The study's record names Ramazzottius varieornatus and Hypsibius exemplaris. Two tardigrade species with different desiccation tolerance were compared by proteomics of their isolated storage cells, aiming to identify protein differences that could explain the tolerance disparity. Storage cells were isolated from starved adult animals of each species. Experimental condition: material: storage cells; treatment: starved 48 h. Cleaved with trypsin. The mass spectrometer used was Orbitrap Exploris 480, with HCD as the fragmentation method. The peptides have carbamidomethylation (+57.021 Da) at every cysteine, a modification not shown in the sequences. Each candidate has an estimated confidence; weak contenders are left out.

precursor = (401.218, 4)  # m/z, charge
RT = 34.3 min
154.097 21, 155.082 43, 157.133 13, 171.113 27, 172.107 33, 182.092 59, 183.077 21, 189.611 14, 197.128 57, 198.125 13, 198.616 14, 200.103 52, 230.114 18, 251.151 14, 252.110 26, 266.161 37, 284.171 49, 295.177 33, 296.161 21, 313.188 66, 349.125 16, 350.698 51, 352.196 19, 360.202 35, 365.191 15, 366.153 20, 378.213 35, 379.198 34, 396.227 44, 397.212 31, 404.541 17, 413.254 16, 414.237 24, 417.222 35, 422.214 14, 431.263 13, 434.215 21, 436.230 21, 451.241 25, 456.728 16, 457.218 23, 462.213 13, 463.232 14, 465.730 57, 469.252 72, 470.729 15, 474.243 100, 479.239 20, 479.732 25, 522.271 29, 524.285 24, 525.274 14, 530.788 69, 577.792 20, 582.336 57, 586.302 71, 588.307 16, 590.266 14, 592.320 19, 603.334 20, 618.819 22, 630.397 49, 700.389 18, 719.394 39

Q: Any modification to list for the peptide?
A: Modifications to report: none.

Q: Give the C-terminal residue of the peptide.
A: Lysine, K.

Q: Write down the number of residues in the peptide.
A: 14 residues in total.

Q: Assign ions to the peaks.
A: 284.171 -> y2+ +HK, 469.252 -> y4+ +GQ, 582.336 -> y5+ +L, 719.394 -> y6+ +H, 360.202 -> y6++, 417.222 -> y7++ +N, 474.243 -> y8++ +N, 530.788 -> y9++ +L, 200.103 -> b2+ +QA, 313.188 -> b3+ +L, 414.237 -> b4+ +T, 266.161 -> y2-H2O+, 451.241 -> y4-H2O+, 465.730 -> y8-NH3++, 522.271 -> y9-NH3++, 586.302 -> y10-NH3++, 182.092 -> b2-H2O+, 183.077 -> b2-NH3+, 295.177 -> b3-H2O+, 296.161 -> b3-NH3+, 396.227 -> b4-H2O+, 397.212 -> b4-NH3+, 524.285 -> b5-H2O+, 525.274 -> b5-NH3+, 172.107 -> a2+, 171.113 -> int(LG), 230.114 -> int(TQ), 251.151 -> int(HL), 252.110 -> int(NH), 365.191 -> int(NHL), 366.153 -> int(NNH), 422.214 -> int(NHLG), 436.230 -> int(HLGQ), 479.239 -> int(LNNH)

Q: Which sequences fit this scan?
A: QALTQLNNHLGQHK
Match confidence: 0.99
Could also be: none